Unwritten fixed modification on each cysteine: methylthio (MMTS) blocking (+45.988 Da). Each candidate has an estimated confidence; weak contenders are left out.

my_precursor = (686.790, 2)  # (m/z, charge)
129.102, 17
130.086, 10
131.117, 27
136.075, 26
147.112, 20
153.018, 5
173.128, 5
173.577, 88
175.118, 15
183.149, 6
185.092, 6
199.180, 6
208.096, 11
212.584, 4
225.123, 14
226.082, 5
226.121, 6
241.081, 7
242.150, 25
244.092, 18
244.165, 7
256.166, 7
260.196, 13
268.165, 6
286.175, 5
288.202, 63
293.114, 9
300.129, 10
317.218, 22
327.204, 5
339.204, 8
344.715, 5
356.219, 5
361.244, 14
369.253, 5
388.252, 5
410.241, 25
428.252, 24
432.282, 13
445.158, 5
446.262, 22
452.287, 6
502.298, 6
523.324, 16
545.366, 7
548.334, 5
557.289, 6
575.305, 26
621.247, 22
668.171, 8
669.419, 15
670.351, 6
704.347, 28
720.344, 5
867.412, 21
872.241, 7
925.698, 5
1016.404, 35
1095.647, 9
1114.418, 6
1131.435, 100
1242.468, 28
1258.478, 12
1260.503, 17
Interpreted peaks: {"y(1) +K": 147.112, "y(2) +L": 260.196, "y(3) +G": 317.218, "y(4) +E": 446.262, "y(5) +E": 575.305, "y(6) +E": 704.347, "y(7) +Y": 867.412, "y(8) +C": 1016.404, "y(9) +D": 1131.435, "b(2) +IQ": 242.150, "y(1)-H2O": 129.102, "y(1)-NH3": 130.086, "y(4)-H2O": 428.252, "y(5)-H2O": 557.289, "y(9)-NH3": 1114.418, "y(10)-NH3": 1242.468, "y(10)-H2O^2+": 621.247, "b(2)-NH3": 225.123, "internal QD": 244.092, "internal YE": 293.114, "internal EEEG": 445.158, "Y immonium": 136.075}
Peptide: IQDCYEEEGLK
Estimated confidence: 0.99
Modified residues: only the fixed ones | Intensity explained: 50% | Cleavages seen: 9 of 10 | Protein: Secretoglobin family 2B member 2 (Scgb2b2, Q6UGQ3) | Position in protein: 62-72 | Species: Mus musculus | Measured neutral mass: 1371.565 Da

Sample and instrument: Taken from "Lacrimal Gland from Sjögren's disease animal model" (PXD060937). The sample was taken from Mus musculus. Sample conditions: material: lacrimal gland; strain: NOR/LtJ (NOD-derived); health: Sjögren's disease model (dry eye); time: 38 weeks of age; extract: urea lysate, S-Trap tryptic digest. Digestion of the proteins employed trypsin. Acquisition: HCD on Orbitrap Fusion ETD.